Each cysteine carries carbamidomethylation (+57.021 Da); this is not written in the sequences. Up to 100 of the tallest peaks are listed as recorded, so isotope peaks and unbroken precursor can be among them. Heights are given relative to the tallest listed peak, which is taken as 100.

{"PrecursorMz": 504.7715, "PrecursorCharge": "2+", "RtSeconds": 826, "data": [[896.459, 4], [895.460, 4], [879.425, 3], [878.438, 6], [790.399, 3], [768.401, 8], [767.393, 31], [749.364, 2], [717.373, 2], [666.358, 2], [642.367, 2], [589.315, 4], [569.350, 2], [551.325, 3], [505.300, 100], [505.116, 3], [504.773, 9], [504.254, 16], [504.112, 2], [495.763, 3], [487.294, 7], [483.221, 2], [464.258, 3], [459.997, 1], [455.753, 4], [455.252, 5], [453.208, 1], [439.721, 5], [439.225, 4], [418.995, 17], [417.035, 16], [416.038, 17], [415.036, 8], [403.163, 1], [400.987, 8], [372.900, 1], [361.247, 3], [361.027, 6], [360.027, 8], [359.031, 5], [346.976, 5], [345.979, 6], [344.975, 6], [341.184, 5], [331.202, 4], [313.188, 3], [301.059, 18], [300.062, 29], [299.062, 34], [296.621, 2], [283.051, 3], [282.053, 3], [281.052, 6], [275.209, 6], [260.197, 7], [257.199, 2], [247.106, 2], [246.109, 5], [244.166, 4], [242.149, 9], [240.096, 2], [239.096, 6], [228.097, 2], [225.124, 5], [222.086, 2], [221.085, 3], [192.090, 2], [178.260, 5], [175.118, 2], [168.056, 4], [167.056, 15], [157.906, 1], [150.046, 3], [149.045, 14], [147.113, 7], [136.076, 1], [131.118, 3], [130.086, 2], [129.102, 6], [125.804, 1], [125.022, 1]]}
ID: IQTDFEKK [99%]
Modifications: none
Error: -0.3 ppm
Intensity explained: 20%
Bonds covered: 6 of 7
Taxon: Mus musculus
Order not shown by the fragments: F5-E6
Peak assignments: 147.113 y1; 275.209 y2; 551.325 y4; 666.358 y5; 767.393 y6; 895.460 y7; 242.149 b2; 129.102 y1-18; 130.086 y1-17; 257.199 y2-18; 878.438 y7-17; 439.225 y7-18^2+; 439.721 y7-17^2+; 225.124 b2-17; 495.763 p-18^2+; 504.773 p^2+; 768.401 y6 13C; 896.459 y7 13C

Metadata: The material is from Mus musculus. Cleavage enzyme: trypsin. Peptides were fragmented with HCD and the spectra were recorded on Orbitrap Fusion Lumos.